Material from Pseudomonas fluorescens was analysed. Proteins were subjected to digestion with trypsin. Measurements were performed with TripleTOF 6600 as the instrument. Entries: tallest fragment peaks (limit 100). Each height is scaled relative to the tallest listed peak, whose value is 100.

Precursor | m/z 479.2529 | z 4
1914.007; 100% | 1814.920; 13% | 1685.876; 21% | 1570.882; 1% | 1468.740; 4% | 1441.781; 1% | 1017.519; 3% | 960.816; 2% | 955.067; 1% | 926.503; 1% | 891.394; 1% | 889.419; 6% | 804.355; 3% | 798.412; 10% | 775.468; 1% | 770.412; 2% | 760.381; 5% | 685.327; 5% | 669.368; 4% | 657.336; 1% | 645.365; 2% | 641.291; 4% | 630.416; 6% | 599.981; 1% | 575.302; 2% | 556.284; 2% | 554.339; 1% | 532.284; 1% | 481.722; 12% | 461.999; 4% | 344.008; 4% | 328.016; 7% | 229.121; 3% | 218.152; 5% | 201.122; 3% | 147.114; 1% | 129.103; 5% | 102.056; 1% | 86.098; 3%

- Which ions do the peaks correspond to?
  - 147.114: y1
- 218.152: y2
- 575.302: y5
- 760.381: y7
- 889.419: y8
- 1017.519: y9
- 1685.876: y15
- 1814.920: y16
- 229.121: b2
- 685.327: b6
- 1468.740: b13
- 129.103: y1-H2O
- 201.122: a2
- 657.336: a6
- 86.098: L/I immonium
- 102.056: E immonium

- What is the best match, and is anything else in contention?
  VEDARNVLKEGQEVEAK - confident

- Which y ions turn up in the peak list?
  y1, y2, y5, y7, y8, y9, y15 and y16.

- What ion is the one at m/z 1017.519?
  For m/z 1017.519, the assignment is y9: the last 9 residues (KEGQEVEAK), charge 1+.

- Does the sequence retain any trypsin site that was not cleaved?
  Number missed: 2, directly after R5 and K9.

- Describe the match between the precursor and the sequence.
  The calculated m/z is 479.2536, so the error is -1.5 ppm.